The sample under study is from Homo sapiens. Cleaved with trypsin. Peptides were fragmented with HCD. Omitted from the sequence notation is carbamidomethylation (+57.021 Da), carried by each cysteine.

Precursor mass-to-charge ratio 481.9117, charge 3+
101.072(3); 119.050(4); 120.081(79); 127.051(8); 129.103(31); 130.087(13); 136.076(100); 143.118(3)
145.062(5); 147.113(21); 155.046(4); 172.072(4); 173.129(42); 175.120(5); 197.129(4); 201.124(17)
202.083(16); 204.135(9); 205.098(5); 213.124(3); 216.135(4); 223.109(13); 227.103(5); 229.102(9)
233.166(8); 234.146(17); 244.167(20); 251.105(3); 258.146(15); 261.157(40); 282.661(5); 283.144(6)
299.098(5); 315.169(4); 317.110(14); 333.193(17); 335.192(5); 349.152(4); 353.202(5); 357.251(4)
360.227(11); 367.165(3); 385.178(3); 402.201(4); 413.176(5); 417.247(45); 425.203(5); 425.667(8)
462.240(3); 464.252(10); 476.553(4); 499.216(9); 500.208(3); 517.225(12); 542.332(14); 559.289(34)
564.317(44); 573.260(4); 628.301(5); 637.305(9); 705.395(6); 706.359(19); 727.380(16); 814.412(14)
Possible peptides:
  SLNSDISYFGVGGK, 99%
Modifications: none | Chemical formula: C64H98N16O22 | Backbone bonds with an ion: 12 of 13 | Protein's organism: Homo sapiens | Precursor neutral mass: 1442.713 Da | Stretches of unproven order: S1-L2
Peak annotations:
120.08  imm(F)
129.10  y1-H2O
130.09  y1-NH3
136.08  imm(Y)
147.11  y1
173.13  a2
201.12  b2
202.08  NS internal
204.14  y2
205.10  FG internal
223.11  SY-CO internal
251.11  SY internal
261.16  y3
282.66  y6²⁺
299.10  NSD-H2O internal
315.17  b3
317.11  NSD internal
360.23  y4
385.18  b4-NH3
402.20  b4
417.25  y5
464.25  y9²⁺
499.22  b5-H2O
517.23  b5
564.32  y6
727.38  y7
814.41  y8